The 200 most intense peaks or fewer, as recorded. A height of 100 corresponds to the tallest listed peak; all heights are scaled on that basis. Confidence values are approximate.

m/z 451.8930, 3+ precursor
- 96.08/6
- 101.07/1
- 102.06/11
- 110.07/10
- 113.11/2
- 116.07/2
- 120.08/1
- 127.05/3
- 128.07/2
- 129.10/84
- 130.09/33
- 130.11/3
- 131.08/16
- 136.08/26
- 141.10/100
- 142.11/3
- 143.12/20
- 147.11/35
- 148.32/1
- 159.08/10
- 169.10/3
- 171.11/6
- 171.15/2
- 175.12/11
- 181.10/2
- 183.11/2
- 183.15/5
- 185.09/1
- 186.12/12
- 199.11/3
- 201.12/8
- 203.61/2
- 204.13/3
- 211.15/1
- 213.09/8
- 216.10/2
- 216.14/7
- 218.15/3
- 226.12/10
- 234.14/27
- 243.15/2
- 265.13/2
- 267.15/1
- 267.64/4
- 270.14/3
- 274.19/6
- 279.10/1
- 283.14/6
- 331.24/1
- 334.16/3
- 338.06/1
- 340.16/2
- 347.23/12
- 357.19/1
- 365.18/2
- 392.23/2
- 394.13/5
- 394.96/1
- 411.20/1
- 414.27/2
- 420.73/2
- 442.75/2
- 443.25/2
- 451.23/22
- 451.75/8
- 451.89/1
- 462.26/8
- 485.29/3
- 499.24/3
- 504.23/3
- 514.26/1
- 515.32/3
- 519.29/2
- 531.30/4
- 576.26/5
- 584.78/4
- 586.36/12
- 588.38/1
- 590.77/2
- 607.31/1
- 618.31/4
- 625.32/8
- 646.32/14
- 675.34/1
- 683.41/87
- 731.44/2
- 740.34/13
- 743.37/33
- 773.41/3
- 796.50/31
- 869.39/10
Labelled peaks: imm(E) (102.06) | y1-H2O (129.10) | y1-NH3 (130.09) | y1-H2O 13C (130.11) | imm(Y) (136.08) | y1 (147.11) | b1 (186.12) | y2-H2O (216.14) | b2-NH3 (226.12) | y2 (234.14) | b2 (243.15) | b3-NH3 (340.16) | y3 (347.23) | b3 (357.19) | b6++ (365.18) | int(DYD) (394.13) | precursor+++ (451.89) | y4 (462.26) | b4 (485.29) | y8++ (499.24) | b8++ (504.23) | y10-NH3++ (576.26) | y10++ (584.78) | y5-H2O (607.31) | y5 (625.32) | y6 (740.34) | y7 (869.39)
First choice: [Carbamidomethyl]-KGNKEDYDLSK
Chance of being right: 0.60
Alternative assignments: K[Carbamidomethyl]GNKEDYDLSK, probability 0.10; something unlisted, probability 0.30

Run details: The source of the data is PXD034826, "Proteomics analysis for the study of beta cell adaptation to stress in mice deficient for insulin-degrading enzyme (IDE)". The sample originates from Mus musculus. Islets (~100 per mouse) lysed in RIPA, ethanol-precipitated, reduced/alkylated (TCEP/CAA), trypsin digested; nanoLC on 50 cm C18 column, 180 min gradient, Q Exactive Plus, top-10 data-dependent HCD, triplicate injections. Experimental condition: strain: NOD; material: pancreatic islets. Proteins were digested with trypsin. Multiply charged fragments may be listed at their singly charged m/z, since the data were charge-deconvoluted.